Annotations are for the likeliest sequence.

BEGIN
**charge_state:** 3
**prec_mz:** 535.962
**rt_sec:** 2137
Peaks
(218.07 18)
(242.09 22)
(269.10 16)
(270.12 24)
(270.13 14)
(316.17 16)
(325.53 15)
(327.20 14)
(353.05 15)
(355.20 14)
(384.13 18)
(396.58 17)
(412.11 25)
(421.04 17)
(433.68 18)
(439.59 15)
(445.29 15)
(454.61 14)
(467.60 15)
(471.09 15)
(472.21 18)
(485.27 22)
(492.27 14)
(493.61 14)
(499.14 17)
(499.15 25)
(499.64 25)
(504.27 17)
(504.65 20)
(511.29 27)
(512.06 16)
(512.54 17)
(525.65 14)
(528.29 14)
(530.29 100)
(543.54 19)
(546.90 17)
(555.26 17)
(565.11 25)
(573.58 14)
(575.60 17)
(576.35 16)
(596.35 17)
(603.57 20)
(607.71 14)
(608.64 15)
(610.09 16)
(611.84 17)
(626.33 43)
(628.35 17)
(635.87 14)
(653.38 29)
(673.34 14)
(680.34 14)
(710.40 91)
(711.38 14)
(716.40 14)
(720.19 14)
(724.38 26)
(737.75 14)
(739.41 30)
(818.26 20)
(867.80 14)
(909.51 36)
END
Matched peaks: 270.12 y2, 511.29 y4, 626.33 y5, 739.41 y6, 909.51 y8, 710.40 y13^2+, 680.34 b6-17, 530.29 prec-17^3+
Leading candidate: WPGDIKAVLDKLHN (confidence 90%)
Modifications: none
Elemental formula: C74H116N20O20
Calculated mass: 1604.8675 Da
Share of listed intensity explained: 28%
Cleavages seen: 6 of 13

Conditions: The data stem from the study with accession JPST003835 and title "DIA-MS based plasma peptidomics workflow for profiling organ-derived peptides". The sample is from Mus musculus. Experimental condition: material: pancreas; extract: endogenous peptide extract. Sample preparation did not include digestion with a protease. Mass spectrometer used: timsTOF HT.